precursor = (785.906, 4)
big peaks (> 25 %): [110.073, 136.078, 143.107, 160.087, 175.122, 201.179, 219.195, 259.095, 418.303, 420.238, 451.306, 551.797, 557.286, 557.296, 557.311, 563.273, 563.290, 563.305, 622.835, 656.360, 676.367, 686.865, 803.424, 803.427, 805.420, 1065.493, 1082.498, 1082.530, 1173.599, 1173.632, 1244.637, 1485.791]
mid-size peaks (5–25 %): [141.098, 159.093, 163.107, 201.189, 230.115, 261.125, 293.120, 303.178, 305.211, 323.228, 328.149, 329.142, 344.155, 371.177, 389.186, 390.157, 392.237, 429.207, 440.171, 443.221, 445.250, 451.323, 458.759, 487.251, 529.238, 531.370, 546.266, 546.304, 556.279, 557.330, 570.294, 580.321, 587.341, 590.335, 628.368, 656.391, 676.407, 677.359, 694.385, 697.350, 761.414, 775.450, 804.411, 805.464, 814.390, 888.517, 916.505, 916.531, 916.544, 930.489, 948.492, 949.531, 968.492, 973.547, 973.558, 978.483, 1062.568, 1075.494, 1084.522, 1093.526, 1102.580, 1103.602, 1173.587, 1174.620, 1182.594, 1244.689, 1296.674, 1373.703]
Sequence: (+304.21)-DHVFLGEAAQIMTQNVNYEIPYQR
How sure: firm, 99%
Molecular formula: C133[13C]7H214N37[15N]O42S
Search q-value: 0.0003
Residues whose order the peaks leave open: M12-V16, P21-Y22
Peak assignments: 110.073 is Imm-H | 136.078 is Imm-Y | 175.122 is y1 | 261.125 is internal PY | 303.178 is y2 | 305.211 is tag ion | 329.142 is internal GEAA | 344.155 is internal TQN | 392.237 is a1 | 420.238 is b1 | 443.221 is internal TQNV | 458.759 is b5 2+ | 546.266 is y4-NH3 | 551.797 is b7 2+ | 557.296 is b2 | 563.290 is y4 | 622.835 is b9 2+ | 628.368 is a3 | 656.360 is b3 | 676.367 is y5 | 686.865 is b10 2+ | 803.427 is b4 | 805.420 is y6 | 888.517 is a5 | 916.531 is b5 | 968.492 is y7 | 973.547 is b6 | 1065.493 is y8-NH3 | 1082.530 is y8 | 1084.522 is y18 2+ | 1102.580 is b7 | 1173.632 is b8 | 1244.637 is b9 | 1485.791 is b11

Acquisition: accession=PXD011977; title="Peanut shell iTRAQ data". The biological material was derived from Arachis hypogaea. Experimental condition: run type: fraction series; material: shell; extract: high-pH reversed-phase peptide fraction; itraq channels: mixed treatment conditions. Proteins were digested with trypsin. Measurements were performed with TripleTOF 5600 as the instrument.